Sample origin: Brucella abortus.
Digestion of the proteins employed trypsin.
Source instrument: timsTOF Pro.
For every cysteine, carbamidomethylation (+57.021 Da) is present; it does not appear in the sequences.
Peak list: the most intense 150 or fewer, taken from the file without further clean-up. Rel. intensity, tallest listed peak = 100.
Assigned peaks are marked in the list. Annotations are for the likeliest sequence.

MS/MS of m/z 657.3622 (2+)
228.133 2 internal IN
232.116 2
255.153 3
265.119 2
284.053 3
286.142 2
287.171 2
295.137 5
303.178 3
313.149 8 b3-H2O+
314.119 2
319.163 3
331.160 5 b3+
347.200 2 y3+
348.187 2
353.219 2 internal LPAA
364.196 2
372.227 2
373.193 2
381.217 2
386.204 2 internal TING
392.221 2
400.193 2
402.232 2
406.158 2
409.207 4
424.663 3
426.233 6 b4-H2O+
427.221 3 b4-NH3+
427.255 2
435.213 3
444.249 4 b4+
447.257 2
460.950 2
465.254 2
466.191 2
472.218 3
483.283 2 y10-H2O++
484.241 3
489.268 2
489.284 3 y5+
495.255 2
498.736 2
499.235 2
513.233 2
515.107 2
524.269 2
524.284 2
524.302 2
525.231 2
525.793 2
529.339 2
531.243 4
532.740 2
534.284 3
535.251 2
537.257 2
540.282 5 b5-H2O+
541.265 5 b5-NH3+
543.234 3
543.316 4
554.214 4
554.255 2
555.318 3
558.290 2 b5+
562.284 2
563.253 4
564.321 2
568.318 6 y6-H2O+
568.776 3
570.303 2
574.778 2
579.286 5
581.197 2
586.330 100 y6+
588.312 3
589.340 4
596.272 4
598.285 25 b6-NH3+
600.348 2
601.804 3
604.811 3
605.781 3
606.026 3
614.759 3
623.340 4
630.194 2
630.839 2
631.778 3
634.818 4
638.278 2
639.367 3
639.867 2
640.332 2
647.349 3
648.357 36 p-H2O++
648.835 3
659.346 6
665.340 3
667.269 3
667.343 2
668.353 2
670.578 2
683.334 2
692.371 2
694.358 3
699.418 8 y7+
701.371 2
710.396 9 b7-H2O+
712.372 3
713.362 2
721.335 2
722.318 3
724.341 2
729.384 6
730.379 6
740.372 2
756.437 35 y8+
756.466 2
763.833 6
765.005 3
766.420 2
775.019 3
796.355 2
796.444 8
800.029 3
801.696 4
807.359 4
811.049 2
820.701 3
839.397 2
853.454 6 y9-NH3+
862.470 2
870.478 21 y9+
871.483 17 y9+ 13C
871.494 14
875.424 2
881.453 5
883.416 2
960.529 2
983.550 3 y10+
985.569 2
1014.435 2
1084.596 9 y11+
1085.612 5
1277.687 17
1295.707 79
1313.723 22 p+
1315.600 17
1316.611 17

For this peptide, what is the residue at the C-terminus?
The residue is arginine (R).

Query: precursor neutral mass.
The value is 1312.710 Da, the product of (m/z − 1.00728) and 2.

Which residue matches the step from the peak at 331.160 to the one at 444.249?
The match is leucine or isoleucine (L/I): gap 113.089, residue mass 113.084.

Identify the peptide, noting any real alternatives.
QTTINGLPAATAR
Confidence in the match: high, 99%
Alternative assignments: nothing close

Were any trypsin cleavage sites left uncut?
Missed cleavages: none.

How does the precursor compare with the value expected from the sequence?
-0.1 ppm, based on a calculated m/z of 657.3622.